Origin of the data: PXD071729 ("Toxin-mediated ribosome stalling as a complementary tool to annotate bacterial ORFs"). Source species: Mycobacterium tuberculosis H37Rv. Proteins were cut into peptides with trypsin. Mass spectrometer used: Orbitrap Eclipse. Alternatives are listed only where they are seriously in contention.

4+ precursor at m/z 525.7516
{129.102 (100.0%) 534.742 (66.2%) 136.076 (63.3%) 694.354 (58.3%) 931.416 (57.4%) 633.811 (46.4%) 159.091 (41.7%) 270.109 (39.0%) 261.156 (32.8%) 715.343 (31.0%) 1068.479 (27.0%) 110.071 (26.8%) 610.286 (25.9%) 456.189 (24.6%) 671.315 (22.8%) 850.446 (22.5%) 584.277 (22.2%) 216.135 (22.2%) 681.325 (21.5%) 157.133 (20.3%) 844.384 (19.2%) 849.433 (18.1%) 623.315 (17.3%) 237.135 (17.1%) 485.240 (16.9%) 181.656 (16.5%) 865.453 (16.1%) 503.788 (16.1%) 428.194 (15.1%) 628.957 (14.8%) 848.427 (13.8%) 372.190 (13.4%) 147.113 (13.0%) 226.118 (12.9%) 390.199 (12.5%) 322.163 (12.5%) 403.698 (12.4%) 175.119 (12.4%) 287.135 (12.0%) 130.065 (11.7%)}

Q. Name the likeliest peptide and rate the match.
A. SKPGDWYVVHSYAGYENK
Est. probability: 99%
Alternative assignments: none

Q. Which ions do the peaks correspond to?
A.
y1 +K	147.113
y2 +N	261.156
y3 +E	390.199
y5 +GY	610.286
y6 +A	681.325
y7 +Y	844.384
y8 +S	931.416
y9 +H	1068.479
y9++	534.742
y10++ +V	584.277
y11++ +V	633.811
y12++ +Y	715.343
y16+++	628.957
b2 +SK	216.135
b5 +PGD	485.240
b6 +W	671.315
y1-H2O	129.102
y3-H2O	372.190
int VH	237.135
int PGD	270.109
int PGDW	456.189
H immonium	110.071
Y immonium	136.076
W immonium	159.091